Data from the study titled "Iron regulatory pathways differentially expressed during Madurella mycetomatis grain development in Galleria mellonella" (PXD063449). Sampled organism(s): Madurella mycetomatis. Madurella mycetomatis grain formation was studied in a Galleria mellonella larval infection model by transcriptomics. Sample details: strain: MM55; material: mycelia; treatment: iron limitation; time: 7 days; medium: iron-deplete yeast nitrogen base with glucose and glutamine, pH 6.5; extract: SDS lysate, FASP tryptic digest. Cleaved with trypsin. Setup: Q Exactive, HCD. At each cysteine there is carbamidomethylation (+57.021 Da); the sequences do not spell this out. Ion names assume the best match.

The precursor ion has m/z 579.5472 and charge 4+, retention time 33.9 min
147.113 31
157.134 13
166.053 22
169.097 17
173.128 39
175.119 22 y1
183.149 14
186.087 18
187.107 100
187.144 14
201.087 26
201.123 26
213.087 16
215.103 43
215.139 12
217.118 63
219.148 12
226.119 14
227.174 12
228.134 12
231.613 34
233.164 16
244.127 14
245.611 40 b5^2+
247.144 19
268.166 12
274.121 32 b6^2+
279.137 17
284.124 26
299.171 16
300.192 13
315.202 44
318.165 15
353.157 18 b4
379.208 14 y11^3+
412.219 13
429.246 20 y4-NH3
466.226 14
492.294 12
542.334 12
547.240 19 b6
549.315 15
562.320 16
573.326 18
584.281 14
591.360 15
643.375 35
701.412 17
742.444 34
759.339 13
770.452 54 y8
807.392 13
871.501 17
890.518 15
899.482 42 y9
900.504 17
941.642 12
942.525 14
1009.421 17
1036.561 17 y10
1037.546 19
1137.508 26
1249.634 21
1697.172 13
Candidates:
- HGTGHGVGSYLNVHEGPIGIGTR | very likely
PTMs: none
Chemical formula: C100H155N33O31
Intensity explained: 20%
Cleavages seen: 8 of 22
From protein: Probable Xaa-Pro aminopeptidase P (MMYC01_202579, A0A175W534)
Position in protein: 536-558
Taxon: Madurella mycetomatis